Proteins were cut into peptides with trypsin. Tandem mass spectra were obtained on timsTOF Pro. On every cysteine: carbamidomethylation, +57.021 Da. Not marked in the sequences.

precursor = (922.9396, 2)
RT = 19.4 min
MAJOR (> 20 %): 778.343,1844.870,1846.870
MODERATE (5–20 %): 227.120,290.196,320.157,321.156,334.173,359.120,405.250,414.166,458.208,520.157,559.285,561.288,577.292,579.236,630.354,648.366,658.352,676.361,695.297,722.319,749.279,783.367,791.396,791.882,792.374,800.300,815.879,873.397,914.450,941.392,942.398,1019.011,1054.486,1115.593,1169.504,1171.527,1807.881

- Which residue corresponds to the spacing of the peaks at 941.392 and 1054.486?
  The difference is 113.094, which corresponds to leucine or isoleucine (L/I), residue mass 113.084.

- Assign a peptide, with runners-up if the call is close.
  VYGLGSVDLYGCGEDLK (0.99)

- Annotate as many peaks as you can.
  320.157 → b3
334.173 → internal YGL
559.285 → b6-H2O
561.288 → y5
577.292 → b6
648.366 → a7
658.352 → b7-H2O
676.361 → b7
778.343 → y7
783.367 → y15-NH3 2+
791.396 → b8
791.882 → y15 2+
873.397 → y16 2+
941.392 → y8
942.398 → y8 isotope
1054.486 → y9
1169.504 → y10
1844.870 → p

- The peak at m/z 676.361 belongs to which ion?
  At m/z 676.361 the ion is b7, which denotes the first 7 residues (VYGLGSV), charge 1+.

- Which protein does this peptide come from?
  Protein DOP1 (DOP1, Q03921), residues 1677 to 1693.

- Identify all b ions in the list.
  b3, b6, b7 and b8.